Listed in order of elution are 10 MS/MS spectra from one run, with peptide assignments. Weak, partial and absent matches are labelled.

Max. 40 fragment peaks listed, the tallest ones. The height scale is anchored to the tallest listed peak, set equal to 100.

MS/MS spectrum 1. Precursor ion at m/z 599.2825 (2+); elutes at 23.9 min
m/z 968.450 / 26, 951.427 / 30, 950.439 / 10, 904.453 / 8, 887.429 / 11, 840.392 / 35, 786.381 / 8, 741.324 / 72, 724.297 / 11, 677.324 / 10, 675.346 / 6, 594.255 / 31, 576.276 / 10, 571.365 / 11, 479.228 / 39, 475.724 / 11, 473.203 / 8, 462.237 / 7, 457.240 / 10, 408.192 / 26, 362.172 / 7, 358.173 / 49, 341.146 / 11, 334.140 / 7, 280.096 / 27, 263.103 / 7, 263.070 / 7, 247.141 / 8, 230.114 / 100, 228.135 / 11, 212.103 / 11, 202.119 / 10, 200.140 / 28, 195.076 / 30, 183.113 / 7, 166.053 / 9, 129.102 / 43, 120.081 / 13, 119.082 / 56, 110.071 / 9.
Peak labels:
120.08	imm(F)
166.05	y1
200.14	internal-AK
202.12	a2
212.10	b2-H2O
228.14	internal-QV
230.11	b2
263.07	y2-NH3
263.10	internal-FD
280.10	y2
334.14	internal-FDA
341.15	b3-NH3
358.17	b3
362.17	internal-VFD
408.19	y3
457.24	b4
462.24	internal-FDAK
475.72	y8-H2O(2+)
479.23	y4
594.26	y5
677.32	y6-CH4SO
724.30	y6-NH3
741.32	y6
840.39	y7
904.45	y8-CH4SO
950.44	y8-H2O
951.43	y8-NH3
968.45	y8
Best match: TQQVFDAKNM[+15.9949] (99%)
Backbone bonds with an ion: 8 of 9
Order taken from the database: T1-Q2

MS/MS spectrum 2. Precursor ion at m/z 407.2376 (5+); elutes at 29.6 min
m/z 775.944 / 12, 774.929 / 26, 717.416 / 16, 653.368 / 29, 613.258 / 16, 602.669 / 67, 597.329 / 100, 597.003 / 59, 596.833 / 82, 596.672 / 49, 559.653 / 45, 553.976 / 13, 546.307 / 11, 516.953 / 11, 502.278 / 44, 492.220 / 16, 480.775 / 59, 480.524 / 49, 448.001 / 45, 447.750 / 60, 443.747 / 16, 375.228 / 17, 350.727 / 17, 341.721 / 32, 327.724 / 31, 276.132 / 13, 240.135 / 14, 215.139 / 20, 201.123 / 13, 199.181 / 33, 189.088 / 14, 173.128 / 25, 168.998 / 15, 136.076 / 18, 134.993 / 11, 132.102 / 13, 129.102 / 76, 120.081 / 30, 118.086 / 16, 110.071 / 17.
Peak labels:
199.18	a2
492.22	y4
516.95	y13(3+)
546.31	y9(2+)
559.65	y14(3+)
596.83	y10(2+)
597.33	y10(2+) iso1
602.67	y15(3+)
653.37	y11(2+)
717.42	y12(2+)
774.93	y13(2+)
Best match: IIEKDKITTRTLKARMD (99%)
Backbone bonds with an ion: 8 of 16
Order taken from the database: T9-K13, A14-D17

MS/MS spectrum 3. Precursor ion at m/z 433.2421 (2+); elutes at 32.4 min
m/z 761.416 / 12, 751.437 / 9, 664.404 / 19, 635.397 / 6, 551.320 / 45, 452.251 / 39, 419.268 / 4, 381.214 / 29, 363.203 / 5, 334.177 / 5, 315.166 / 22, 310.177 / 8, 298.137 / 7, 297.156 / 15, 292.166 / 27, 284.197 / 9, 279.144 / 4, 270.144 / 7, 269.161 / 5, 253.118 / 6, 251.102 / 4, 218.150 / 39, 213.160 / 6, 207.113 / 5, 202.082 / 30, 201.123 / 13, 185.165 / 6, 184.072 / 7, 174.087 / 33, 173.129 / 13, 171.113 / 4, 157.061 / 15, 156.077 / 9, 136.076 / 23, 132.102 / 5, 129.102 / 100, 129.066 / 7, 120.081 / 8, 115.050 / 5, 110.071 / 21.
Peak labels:
136.08	imm(Y)
171.11	internal-VA
174.09	a2
184.07	b2-H2O
185.17	internal-LV-CO
201.12	y2-NH3
202.08	b2
213.16	internal-LV
218.15	y2
284.20	internal-LVA
292.17	internal-YK
297.16	b3-H2O
298.14	b3-NH3
315.17	b3
334.18	internal-VAY
363.20	y3-H2O
381.21	y3
452.25	y4
551.32	y5
664.40	y6
751.44	y7
Best match: NSLVAYKA (99%)
Backbone bonds with an ion: 6 of 7
Order taken from the database: K7-A8

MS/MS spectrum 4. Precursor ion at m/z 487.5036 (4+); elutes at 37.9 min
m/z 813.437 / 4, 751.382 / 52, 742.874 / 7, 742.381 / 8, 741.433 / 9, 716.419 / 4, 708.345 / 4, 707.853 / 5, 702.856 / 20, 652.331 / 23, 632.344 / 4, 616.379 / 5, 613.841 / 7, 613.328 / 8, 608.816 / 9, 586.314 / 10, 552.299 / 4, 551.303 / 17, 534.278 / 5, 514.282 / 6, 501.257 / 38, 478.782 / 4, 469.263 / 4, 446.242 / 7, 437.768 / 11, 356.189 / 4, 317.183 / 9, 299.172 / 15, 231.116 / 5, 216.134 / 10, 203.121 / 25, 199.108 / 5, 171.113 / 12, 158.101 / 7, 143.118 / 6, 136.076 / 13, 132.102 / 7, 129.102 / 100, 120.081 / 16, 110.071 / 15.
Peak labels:
120.08	imm(F)
136.08	imm(Y)
199.11	b2-NH3
203.12	internal-MV-CO
216.13	b2
231.12	internal-MV
446.24	b4
501.26	y13(3+)
534.28	y14(3+)
551.30	y9(2+)
608.82	y10(2+)
652.33	y11(2+)
702.86	y12(2+)
742.38	y13-H2O(2+)
742.87	y13-NH3(2+)
751.38	y13(2+)
Best match: SKMVPTSDKGRFYAFGR (90%)
Backbone bonds with an ion: 7 of 16
Order taken from the database: S1-K2, K9-R17

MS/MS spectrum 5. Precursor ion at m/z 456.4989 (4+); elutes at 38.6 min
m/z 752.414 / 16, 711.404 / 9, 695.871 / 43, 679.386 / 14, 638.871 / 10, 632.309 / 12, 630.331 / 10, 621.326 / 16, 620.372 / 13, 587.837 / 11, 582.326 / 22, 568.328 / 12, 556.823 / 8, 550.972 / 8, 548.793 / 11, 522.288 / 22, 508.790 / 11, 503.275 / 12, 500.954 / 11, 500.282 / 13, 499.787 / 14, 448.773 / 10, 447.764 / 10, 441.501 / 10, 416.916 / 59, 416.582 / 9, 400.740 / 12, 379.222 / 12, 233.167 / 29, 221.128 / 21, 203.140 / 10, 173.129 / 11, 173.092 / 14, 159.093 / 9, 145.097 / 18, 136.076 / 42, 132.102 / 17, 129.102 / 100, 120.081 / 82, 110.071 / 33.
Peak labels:
110.07	imm(H)
120.08	imm(F)
132.10	y1
136.08	imm(Y)
145.10	a2
173.09	b2
550.97	y13(3+)
587.84	y9(2+)
695.87	y11(2+)
752.41	y12(2+)
Best match: ATFITDHIRHHAKYL (90%)
Backbone bonds with an ion: 5 of 14
Order taken from the database: A1-T2, T5-D6, H7-Y14

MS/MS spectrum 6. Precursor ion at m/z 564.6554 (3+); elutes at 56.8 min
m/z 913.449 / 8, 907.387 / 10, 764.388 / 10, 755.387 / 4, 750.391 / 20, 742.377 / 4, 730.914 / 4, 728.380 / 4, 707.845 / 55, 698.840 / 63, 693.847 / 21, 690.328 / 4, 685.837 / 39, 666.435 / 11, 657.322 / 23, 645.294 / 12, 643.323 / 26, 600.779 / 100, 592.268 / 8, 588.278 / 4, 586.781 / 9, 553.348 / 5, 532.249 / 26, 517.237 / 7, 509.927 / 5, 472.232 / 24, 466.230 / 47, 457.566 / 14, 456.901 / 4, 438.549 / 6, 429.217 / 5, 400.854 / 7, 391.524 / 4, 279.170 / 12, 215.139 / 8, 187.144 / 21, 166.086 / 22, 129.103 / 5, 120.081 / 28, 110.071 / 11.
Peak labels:
110.07	imm(H)
215.14	y2-H2O
553.35	b5
666.44	b6
913.45	y9
Best match: [+42.0106]-AARVLIIGSGGREHTL (60%)

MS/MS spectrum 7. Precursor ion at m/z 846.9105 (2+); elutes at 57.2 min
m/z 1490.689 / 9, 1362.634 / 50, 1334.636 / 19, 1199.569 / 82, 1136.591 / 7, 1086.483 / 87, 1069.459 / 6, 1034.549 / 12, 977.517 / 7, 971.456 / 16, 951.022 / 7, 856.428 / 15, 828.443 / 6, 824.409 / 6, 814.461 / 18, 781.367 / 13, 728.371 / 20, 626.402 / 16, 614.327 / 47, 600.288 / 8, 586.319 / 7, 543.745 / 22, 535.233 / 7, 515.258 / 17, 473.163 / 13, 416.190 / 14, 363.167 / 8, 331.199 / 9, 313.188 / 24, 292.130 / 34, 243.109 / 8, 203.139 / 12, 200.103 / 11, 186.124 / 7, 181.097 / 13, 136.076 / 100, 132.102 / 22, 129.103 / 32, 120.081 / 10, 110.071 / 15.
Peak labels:
132.10	y1
136.08	imm(Y)
200.10	internal-QA
203.14	y2
243.11	internal-NQ
292.13	internal-YQ
313.19	y3-H2O
331.20	y3
363.17	internal-YQA
416.19	b4
473.16	internal-NQDD
515.26	b5
535.23	b10-NH3(2+)
543.75	b10(2+)
600.29	b11(2+)
614.33	b6
728.37	b7
781.37	b14(2+)
856.43	b8
971.46	b9
1069.46	b10-NH3
1086.48	b10
1199.57	b11
1334.64	a12
1362.63	b12
1490.69	b13
Best match: SRGDVVNQDDLYQAL (99%)
Backbone bonds with an ion: 11 of 14
Order taken from the database: S1-D4

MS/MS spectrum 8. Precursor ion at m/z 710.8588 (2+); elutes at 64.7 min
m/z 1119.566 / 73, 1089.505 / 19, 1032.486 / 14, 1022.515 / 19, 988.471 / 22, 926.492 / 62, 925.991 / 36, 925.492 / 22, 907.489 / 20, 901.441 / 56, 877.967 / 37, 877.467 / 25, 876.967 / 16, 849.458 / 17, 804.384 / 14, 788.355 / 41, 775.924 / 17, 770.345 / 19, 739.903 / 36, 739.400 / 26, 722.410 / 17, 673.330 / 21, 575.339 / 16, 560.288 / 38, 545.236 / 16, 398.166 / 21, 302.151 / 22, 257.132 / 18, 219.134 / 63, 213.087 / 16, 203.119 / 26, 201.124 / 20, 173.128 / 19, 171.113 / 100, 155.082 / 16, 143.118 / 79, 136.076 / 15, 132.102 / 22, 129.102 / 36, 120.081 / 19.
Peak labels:
120.08	imm(F)
132.10	y1
143.12	a2
171.11	b2
201.12	y2-H2O
213.09	internal-PD
219.13	y2
302.15	b3
398.17	internal-PDGQ
545.24	internal-PDGQF
560.29	y10(2+)
575.34	y5
673.33	internal-PDGQFK
722.41	y6
907.49	y8
1022.52	y9
1089.51	b10
1119.57	y10
Best match: AVMPDGQFKDISL (99%)
Backbone bonds with an ion: 9 of 12
Order taken from the database: A1-V2, G6-Q7, K9-D10

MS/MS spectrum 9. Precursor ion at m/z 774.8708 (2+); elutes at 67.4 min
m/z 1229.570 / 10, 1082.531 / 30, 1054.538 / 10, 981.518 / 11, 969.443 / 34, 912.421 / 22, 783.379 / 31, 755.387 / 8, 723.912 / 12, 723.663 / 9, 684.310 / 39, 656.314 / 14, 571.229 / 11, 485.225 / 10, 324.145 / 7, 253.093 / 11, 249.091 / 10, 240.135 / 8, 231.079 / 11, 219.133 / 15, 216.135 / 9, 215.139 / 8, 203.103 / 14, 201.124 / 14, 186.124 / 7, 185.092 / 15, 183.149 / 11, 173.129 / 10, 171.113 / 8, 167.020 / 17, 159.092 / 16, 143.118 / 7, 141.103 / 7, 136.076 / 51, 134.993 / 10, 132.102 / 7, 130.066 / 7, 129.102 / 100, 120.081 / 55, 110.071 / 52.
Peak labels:
110.07	imm(H)
120.08	imm(F)
143.12	internal-GI-CO
171.11	internal-GI
185.09	internal-TT-H2O
201.12	y2-H2O
203.10	internal-TT
219.13	y2
231.08	internal-M[+15.9949]T-H2O
249.09	internal-M[+15.9949]T
253.09	b2
485.23	b9(2+)
571.23	b5
656.31	a6
684.31	b6
755.39	a7
783.38	b7
912.42	b8
969.44	b9
1054.54	a10
1082.53	b10
1229.57	b11
Best match: HDNFGIVEGLM[+15.9949]TTV (99%)
Backbone bonds with an ion: 9 of 13
Order taken from the database: H1-D2, N3-G5, T13-V14

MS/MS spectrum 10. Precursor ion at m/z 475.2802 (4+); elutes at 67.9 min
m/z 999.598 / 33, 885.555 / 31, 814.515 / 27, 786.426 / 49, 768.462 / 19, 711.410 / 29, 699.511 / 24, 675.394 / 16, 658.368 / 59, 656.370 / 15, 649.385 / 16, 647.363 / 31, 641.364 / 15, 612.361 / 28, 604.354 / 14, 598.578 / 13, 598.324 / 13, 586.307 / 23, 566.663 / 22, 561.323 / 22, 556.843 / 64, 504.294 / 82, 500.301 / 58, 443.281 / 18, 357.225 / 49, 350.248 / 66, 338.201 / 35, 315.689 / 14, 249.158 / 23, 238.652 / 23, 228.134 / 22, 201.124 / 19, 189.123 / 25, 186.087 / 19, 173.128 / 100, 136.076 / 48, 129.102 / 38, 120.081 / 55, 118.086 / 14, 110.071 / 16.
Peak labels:
118.09	y1
120.08	imm(F)
173.13	a2
186.09	internal-GQ
189.12	y2
201.12	b2
228.13	internal-LN
350.25	y6(2+)
357.23	b3
443.28	y8(2+)
500.30	y9(2+)
504.29	b4
556.84	y10(2+)
566.66	y15(3+)
604.35	y16(3+)
612.36	y11-NH3(2+)
649.39	y12(2+)
658.37	b6
786.43	b7
814.52	y7
885.56	y8
999.60	y9
Best match: SLRFPGQLNADLRKLAV (99%)
Backbone bonds with an ion: 13 of 16
Order taken from the database: L12-L15

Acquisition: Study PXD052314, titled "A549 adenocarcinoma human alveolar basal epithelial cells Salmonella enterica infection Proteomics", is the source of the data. The study's record names Escherichia coli and Homo sapiens. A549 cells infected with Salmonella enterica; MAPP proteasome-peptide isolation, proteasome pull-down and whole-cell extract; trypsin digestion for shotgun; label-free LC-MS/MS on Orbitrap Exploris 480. Sample details: strain: A549; material: cells. Keep in mind that nobody digested this sample with a protease before measuring it. Run on Orbitrap Exploris 480, fragmented with HCD.